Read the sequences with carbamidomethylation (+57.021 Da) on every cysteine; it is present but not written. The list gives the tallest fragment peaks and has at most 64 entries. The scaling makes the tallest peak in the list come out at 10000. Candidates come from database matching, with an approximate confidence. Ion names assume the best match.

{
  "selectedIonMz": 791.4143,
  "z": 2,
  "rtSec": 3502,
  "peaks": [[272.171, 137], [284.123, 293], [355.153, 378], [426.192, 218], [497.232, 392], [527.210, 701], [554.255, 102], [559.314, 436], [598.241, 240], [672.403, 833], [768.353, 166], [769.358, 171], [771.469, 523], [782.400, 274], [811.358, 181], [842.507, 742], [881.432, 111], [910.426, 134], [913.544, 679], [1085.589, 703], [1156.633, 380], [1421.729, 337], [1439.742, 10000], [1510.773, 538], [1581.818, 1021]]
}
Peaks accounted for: 272.171 [y2] | 284.123 [PGE internal] | 426.192 [b5] | 497.232 [b6] | 527.210 [PGEAGD internal] | 554.255 [b7] | 559.314 [y5] | 672.403 [y6] | 771.469 [y7] | 782.400 [precursor-H2O²⁺] | 811.358 [b10] | 842.507 [y8] | 910.426 [b11] | 913.544 [y9] | 1085.589 [y11] | 1156.633 [y12] | 1421.729 [y15-H2O] | 1439.742 [y15] | 1510.773 [y16] | 1581.818 [precursor]
Call: AAPGEAGDAAVLSSLPR, probability 99%
PTMs: none | Explained intensity: 95% | Cleavages seen: 11 of 16 | Protein: Regulator of microtubule dynamics protein 3 (RMDN3, Q1JQC5)

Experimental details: The sample is from Bos taurus. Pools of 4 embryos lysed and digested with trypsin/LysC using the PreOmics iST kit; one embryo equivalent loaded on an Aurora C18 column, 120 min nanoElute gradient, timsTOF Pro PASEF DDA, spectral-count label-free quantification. The sample: material: pool of 4 embryos; time: 8-12 cell stage. Digestion was done with trypsin. Spectra were acquired on timsTOF.